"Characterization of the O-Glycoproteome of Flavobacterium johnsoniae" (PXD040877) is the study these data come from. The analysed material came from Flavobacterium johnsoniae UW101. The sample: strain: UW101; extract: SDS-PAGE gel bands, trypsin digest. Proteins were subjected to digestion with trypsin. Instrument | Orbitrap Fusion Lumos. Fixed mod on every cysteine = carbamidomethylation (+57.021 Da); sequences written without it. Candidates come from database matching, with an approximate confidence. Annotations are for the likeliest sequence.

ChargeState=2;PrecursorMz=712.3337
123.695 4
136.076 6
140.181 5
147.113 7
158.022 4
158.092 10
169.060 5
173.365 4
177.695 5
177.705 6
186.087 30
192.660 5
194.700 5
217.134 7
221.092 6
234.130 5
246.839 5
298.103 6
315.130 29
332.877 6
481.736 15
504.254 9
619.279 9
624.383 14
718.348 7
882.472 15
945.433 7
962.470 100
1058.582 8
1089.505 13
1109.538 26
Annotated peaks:
- y4+, 504.254
- y5+, 619.279
- y6+, 718.348
- y8+, 962.470
- y8++, 481.736
- y9+, 1109.538
- b2+, 186.087
- b3+, 315.130
- b2-NH3+, 169.060
- b3-NH3+, 298.103
- a2+, 158.092
Leading candidate: NAEFPFVDQSNR
Confidence in the match: high
Elemental formula: C62H90N18O21 | Mass error: +0.0 ppm | Share of listed intensity explained: 64% | Bond coverage: 6 of 11 | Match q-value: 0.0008 | Protein match: Uncharacterized protein (Fjoh_0601, A5FMD1) | Taxon: Flavobacterium johnsoniae | Order taken from the database: N1-A2, P5-F6, Q9-R12